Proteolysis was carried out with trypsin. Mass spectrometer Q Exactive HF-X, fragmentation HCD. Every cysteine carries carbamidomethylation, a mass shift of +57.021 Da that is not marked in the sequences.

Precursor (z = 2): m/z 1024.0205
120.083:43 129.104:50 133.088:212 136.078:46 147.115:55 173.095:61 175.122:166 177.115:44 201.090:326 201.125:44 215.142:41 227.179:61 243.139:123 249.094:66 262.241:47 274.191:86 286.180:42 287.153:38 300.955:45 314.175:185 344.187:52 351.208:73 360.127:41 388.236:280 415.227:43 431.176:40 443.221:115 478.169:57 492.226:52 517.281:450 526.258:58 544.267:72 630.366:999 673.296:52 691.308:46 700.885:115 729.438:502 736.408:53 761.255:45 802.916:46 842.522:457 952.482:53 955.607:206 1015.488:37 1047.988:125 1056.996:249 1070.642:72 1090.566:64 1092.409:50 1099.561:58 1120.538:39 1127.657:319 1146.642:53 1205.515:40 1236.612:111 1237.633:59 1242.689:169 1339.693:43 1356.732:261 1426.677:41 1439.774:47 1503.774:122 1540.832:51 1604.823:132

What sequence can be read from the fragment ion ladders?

The neutral mass calculated from the precursor m/z 1024.0205 and charge 2+ is 2046.026 Da.

y ladder (C-terminus first), start = water + proton (19.018):
y1 175.122: +156.104 = R
y2 274.191: +99.069 = V
y3 388.236: +114.045 = N
y4 517.281: +129.045 = E
y5 630.366: +113.085 = L/I
y6 729.438: +99.072 = V
y7 842.522: +113.084 = L/I
y8 955.607: +113.085 = L/I
y9 1070.642: +115.035 = D
y10 1127.657: +57.015 = G
y11 1242.689: +115.032 = D
y12 1356.732: +114.043 = N
y13 1503.774: +147.042 = M(+15.99)
y14 1604.823: +101.049 = T
Step from the last y ion to MH+: 442.21 = a stretch of undetermined residues

We read the b series from the N-terminus, starting from a proton (1.007):
b2 201.090: +200.083 = a gap consistent with A + E
b3 314.175: +113.085 = L/I
b4 443.221: +129.046 = E
b5 544.267: +101.046 = T
b6 691.308: +147.041 = M(+15.99)
b? 1205.515: +514.207 = a stretch of undetermined residues

These steps get as far as [200.083]LETM(ox)NDGDLLVLENVR, leaving the gaps open. Each L may be isoleucine.

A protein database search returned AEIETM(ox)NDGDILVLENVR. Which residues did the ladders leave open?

200.083: AE, 200.080 by calculation
The whole peptide comes to 2045.994 Da, against 2046.026 measured.

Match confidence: 0.99
Peak labels: 173.10 [a2] | 175.12 [y1] | 201.09 [b2] | 215.14 [internal EI-CO] | 227.18 [internal IL] | 243.14 [internal EI] | 249.09 [internal TM(ox)] | 274.19 [y2] | 286.18 [a3] | 314.18 [b3] | 344.19 [internal IET] | 388.24 [y3] | 415.23 [a4] | 443.22 [b4] | 478.17 [internal TM(ox)ND] | 517.28 [y4] | 526.26 [b5-H2O] | 544.27 [b5] | 630.37 [y5] | 673.30 [b6-H2O] | 691.31 [b6] | 729.44 [y6] | 802.92 [y14++] | 842.52 [y7] | 955.61 [y8] | 1070.64 [y9] | 1127.66 [y10] | 1205.52 [b11] | 1242.69 [y11] | 1356.73 [y12] | 1439.77 [y13-CH4SO] | 1503.77 [y13] | 1604.82 [y14]